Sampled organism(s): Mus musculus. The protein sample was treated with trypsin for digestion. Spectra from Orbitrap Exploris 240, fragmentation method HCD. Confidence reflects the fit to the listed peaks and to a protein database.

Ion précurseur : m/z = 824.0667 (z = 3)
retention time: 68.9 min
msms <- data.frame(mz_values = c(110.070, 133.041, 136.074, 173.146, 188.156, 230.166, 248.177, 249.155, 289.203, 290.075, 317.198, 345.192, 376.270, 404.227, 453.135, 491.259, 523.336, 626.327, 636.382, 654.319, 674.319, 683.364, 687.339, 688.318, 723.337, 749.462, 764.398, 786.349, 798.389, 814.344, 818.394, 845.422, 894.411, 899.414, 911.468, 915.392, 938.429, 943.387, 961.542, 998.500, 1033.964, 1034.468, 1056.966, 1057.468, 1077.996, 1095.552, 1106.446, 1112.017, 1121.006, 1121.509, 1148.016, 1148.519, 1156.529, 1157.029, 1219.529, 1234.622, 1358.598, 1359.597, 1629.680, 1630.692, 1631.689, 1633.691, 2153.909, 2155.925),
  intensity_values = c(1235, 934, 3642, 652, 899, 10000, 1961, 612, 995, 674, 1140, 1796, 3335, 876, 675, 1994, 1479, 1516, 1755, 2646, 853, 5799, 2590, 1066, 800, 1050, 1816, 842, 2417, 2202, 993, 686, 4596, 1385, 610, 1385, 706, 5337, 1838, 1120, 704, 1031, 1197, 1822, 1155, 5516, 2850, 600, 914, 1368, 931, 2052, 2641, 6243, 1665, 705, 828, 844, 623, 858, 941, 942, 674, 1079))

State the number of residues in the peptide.
16 amino acid residues.

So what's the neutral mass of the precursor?
That works out to 2469.178 Da: (m/z − 1.00728) × 3.

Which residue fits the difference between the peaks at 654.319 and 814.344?
A gap of 160.025 fits cysteine (C) with carbamidomethylation, residue mass 160.031.

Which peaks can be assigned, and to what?
y1 = 376.270; y2 = 523.336; y3 = 683.364; y4 = 798.389; y5 = 911.468; y6 = 998.500; y7 = 1095.552; y8^2 = 626.327; y10^2 = 764.398; b1 = 317.198; b2 = 404.227; b3 = 491.259; b4 = 654.319; b5 = 814.344; b6 = 943.387; b7 = 1106.446; b8 = 1219.529; b9^2 = 688.318; b13^2 = 894.411; y8-17 = 1234.622; b9-17 = 1358.598; a1 = 289.203; a5 = 786.349; a6 = 915.392; prec-17^3 = 818.394; int. C(cam)E = 290.075; int. YC(cam)E = 453.135; immonium C(cam) = 133.041; immonium Y = 136.074; intact tag = 230.166; b9-17 M+1 = 1359.597

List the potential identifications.
(tmt)-SSSYC(cam)EYLRPSIDC(cam)FK(tmt)
Probability correct: 0.99
Not ruled out: none found

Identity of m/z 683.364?
The identity of the m/z 683.364 peak is y3: the last 3 residues (CFK), charge 1+.

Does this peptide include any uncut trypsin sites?
None present.

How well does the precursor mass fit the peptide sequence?
The expected m/z is 824.0764, making the error -11.8 ppm.

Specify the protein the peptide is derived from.
Patatin-like phospholipase domain-containing protein 6 (Pnpla6, Q3TRM4), residues 1197 to 1212.